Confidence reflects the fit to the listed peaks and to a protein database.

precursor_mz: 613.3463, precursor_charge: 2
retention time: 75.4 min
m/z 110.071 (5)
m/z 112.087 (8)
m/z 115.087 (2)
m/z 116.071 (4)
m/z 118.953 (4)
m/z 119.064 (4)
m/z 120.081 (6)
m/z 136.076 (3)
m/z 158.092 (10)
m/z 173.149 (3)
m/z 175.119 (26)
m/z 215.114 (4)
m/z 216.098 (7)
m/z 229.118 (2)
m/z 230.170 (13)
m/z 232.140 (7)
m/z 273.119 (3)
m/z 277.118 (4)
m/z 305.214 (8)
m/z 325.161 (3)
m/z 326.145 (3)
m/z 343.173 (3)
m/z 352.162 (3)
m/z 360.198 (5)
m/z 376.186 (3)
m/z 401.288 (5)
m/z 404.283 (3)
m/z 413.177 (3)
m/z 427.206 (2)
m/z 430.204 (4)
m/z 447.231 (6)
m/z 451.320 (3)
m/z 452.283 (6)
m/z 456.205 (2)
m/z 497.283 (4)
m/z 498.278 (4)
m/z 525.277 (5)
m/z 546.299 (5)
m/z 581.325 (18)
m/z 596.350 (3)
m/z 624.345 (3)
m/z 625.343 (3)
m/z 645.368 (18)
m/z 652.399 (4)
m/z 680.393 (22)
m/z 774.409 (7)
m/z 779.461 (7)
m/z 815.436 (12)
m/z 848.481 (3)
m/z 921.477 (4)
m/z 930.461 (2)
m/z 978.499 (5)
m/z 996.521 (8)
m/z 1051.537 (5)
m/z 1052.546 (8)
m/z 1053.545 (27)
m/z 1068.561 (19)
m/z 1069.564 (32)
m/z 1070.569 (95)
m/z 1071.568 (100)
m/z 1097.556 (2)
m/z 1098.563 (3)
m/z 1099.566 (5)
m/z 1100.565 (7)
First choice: [+304.2071]-FEVVSQGR (confident, 99%)
Mods: a TMTpro tag on the N-terminus | Formula: C48[13C]7H89N13[15N]2O16 | Observed mass: 1224.678 Da | Order not fixed by the main ion series: none
Assignments:
imm R-NH3 112.087
imm F 120.081
y1-NH3 158.092
y1 175.119
y2-NH3 215.114
y2 232.140
internal-SQG 273.119
intact tag 305.214
y3-NH3 343.173
y3 360.198
y4-NH3 430.204
y4 447.231
b1 452.283
y5 546.299
b2 581.325
y6 645.368
a3 652.399
b3 680.393
y7 774.409
b4 779.461
b5-H2O 848.481

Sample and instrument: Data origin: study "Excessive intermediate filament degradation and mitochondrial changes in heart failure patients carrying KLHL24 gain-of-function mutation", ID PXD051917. Source organism: Homo sapiens. The digesting enzyme was trypsin. For these measurements the instrument was Orbitrap Exploris 480 and fragmentation was done by HCD.